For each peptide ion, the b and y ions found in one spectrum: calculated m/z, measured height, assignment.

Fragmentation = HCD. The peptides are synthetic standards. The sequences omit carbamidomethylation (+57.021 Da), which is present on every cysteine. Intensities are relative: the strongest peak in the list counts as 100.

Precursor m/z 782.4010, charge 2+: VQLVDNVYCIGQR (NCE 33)
(175.119, 7%) <y1>
(228.134, 100%) <b2>
(303.178, 2%) <y2>
(341.218, 43%) <b3>
(360.199, 21%) <y3>
(440.287, 3%) <b4>
(473.283, 9%) <y4>
(555.314, 1%) <b5>
(633.314, 20%) <y5>
(669.357, 3%) <b6>
(768.425, 3%) <b7>
(796.377, 55%) <y6>
(895.445, 14%) <y7>
(1009.488, 30%) <y8>
(1124.515, 69%) <y9>
(1223.584, 45%) <y10>
(1336.668, 51%) <y11>

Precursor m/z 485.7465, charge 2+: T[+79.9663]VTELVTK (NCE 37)
(147.113, 86%) <y1>
(248.160, 100%) <y2>
(347.229, 38%) <y3>
(460.313, 41%) <y4>
(589.356, 15%) <y5>
(690.403, 31%) <y6>
(789.472, 6%) <y7>

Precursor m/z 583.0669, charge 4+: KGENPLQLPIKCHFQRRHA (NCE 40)
(186.124, 3%) <b2>
(227.114, 12%) <y2>
(315.166, 7%) <b3>
(320.177, 2%) <b6²⁺>
(383.215, 6%) <y3>
(429.209, 53%) <b4>
(476.255, 4%) <y7²⁺>
(483.926, 3%) <y11³⁺>
(526.262, 23%) <b5>
(556.270, 9%) <y8²⁺>
(620.317, 24%) <y9²⁺>
(639.346, 31%) <b6>
(667.375, 8%) <y5>
(676.859, 17%) <y10²⁺>
(689.879, 13%) <b12²⁺>
(725.386, 100%) <y11²⁺>
(767.405, 19%) <b7>
(781.928, 17%) <y12²⁺>
(845.957, 21%) <y13²⁺>
(902.499, 5%) <y14²⁺>
(951.502, 10%) <y7>

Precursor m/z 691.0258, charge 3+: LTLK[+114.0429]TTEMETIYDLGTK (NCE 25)
(147.113, 7%) <y1>
(215.139, 26%) <b2>
(248.160, 3%) <y2>
(305.182, 7%) <y3>
(348.682, 3%) <y6²⁺>
(405.224, 6%) <y7²⁺>
(418.266, 11%) <y4>
(451.253, 3%) <b7²⁺>
(455.748, 5%) <y8²⁺>
(516.773, 5%) <b8²⁺>
(533.293, 17%) <y5>
(570.361, 9%) <b4>
(581.295, 5%) <b9²⁺>
(585.789, 4%) <y10²⁺>
(631.818, 7%) <b10²⁺>
(671.409, 3%) <b5>
(696.356, 100%) <y6>
(772.456, 4%) <b6>
(809.440, 40%) <y7>
(872.427, 17%) <y14²⁺>
(901.499, 24%) <b7>
(910.488, 58%) <y8>
(928.969, 28%) <y15²⁺>
(979.493, 13%) <y16²⁺>
(1032.539, 12%) <b8>
(1039.531, 25%) <y9>
(1161.582, 10%) <b9>
(1170.571, 10%) <y10>
(1262.630, 10%) <b10>

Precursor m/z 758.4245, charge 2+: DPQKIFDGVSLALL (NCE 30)
(132.102, 11%) <y1>
(245.186, 100%) <y2>
(316.223, 11%) <y3>
(341.146, 13%) <b3>
(451.224, 8%) <b8²⁺>
(469.241, 23%) <b4>
(500.759, 24%) <b9²⁺>
(544.275, 78%) <b10²⁺>
(582.325, 35%) <b5>
(600.817, 29%) <b11²⁺>
(636.335, 48%) <b12²⁺>
(729.393, 23%) <b6>
(844.420, 23%) <b7>
(901.441, 19%) <b8>
(1000.510, 47%) <b9>
(1087.542, 76%) <b10>
(1200.626, 14%) <b11>
(1271.663, 65%) <b12>